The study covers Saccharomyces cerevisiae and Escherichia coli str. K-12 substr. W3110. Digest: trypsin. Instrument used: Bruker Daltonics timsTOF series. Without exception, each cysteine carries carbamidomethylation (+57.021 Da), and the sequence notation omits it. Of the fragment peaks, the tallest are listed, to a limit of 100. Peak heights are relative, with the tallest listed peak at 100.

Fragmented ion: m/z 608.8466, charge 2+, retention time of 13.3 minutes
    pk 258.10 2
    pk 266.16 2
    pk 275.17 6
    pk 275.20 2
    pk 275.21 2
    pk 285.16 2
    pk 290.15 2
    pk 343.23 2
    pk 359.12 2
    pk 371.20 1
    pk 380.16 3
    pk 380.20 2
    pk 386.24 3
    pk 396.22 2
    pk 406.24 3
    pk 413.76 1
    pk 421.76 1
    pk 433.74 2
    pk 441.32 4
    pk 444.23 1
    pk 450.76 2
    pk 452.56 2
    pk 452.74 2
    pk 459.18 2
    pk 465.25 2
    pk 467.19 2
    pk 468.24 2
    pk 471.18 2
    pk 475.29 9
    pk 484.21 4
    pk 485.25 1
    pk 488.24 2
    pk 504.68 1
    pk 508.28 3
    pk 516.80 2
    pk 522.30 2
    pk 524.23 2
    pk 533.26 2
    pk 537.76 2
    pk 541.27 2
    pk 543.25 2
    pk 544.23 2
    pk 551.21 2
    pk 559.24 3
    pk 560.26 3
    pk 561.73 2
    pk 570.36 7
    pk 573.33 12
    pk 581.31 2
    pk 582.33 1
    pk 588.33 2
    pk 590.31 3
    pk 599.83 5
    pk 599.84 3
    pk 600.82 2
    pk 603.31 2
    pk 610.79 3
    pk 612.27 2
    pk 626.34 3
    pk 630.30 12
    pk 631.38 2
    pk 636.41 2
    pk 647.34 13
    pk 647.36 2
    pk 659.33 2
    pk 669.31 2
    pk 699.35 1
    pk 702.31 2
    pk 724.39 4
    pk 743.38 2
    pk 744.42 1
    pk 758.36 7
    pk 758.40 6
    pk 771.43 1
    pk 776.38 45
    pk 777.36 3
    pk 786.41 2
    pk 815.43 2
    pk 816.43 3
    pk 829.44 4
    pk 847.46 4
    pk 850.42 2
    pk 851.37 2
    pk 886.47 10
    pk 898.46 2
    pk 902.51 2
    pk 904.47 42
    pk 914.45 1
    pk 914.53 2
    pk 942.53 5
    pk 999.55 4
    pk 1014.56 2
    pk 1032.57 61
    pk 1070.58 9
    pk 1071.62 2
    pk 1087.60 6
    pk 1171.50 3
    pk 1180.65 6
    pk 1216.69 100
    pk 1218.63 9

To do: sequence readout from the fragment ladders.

The neutral mass is 1215.679 Da for the 2+ precursor at m/z 608.8466.

In the y series, reading runs from the C-terminus and begins at water plus a proton (19.018):
y? 275.17: +256.15 = a gap that could be K + Q
y? 475.29: +200.12 = a gap that could be L/I + S, or T + V
y? 590.31: +115.02 = D
y? 647.34: +57.03 = G
y? 776.38: +129.04 = E
y? 904.47: +128.09 = K
y? 1032.57: +128.10 = K
Step from the last y ion to MH+: 184.12 = a gap that could be A + L/I

Take a proton (1.007) as the start and read the b series from the N-terminus:
b? 441.32: +440.31 = a gap that this step does not resolve
b? 570.36: +129.04 = E
b? 829.44: +259.08 = a gap that could be C(+57.02) + V, or M + Q
b? 942.53: +113.09 = L/I
b? 999.55: +57.02 = G
b? 1070.58: +71.03 = A
Gap between the last b ion and the whole peptide (MH+, less water): 128.10 = K

Between the cleavages of b 829.44 and y 475.29, by the precursor mass: 87.04 = S

Result: (184.12 Da)KKEGDSLGAK, incomplete where a mass is shown. Read L as L or I.

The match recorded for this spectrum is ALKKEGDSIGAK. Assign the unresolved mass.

AL weighs 184.121, for the gap of 184.12.
The whole peptide comes to 1215.682 Da, against 1215.679 measured.

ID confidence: confident
Fragment annotation: y3 at 275.17, y5 at 475.29, y6 at 590.31, y7 at 647.34, y8 at 776.38, y9 at 904.47, y9(2+) at 452.74, y10 at 1032.57, y11(2+) at 573.33, b4 at 441.32, b5 at 570.36, b8 at 829.44, b9 at 942.53, b10 at 999.55, b11 at 1070.58, y7-NH3 at 630.30, y8-H2O at 758.36, y9-H2O at 886.47, y9-NH3(2+) at 444.23, y10-H2O at 1014.56, y10-NH3(2+) at 508.28, b7-H2O at 724.39, a9 at 914.53, prec-H2O(2+) at 599.84, prec at 1216.69, KKE internal at 386.24